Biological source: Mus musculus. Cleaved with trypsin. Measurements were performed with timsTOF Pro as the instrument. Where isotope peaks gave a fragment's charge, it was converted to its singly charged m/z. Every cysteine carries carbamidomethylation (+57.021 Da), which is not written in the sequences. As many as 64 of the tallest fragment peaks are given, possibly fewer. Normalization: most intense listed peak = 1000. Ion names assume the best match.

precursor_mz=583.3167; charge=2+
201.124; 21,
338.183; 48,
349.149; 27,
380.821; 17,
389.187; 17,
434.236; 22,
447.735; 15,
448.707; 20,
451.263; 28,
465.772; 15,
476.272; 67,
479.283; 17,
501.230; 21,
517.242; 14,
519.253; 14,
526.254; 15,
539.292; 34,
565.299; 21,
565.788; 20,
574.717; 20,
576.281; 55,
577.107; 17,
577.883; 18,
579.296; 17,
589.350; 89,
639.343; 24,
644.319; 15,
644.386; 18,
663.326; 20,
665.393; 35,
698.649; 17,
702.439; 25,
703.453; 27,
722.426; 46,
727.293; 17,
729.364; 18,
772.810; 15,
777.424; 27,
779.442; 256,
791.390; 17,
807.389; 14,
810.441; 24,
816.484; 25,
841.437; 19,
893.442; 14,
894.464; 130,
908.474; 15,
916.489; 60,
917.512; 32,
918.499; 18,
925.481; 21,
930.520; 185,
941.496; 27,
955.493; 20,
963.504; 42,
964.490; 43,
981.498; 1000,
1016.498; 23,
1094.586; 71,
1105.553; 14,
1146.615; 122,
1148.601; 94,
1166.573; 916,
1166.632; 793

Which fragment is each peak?
mz,ion
338.183,y(2) +YR
451.263,y(3) +L
665.393,y(4) +K[hydroxyisobutyryl]
722.426,y(5) +G
779.442,y(6) +G
894.464,y(7) +D
447.735,y(7)^2
981.498,y(8) +S
1094.586,y(9) +L
501.230,b(6)
434.236,y(3)-17
963.504,y(8)-18
964.490,y(8)-17
539.292,y(9)-17^2
810.441,b(8)-18

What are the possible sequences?
ALSDGGK[hydroxyisobutyryl]LYR
P(correct): 90%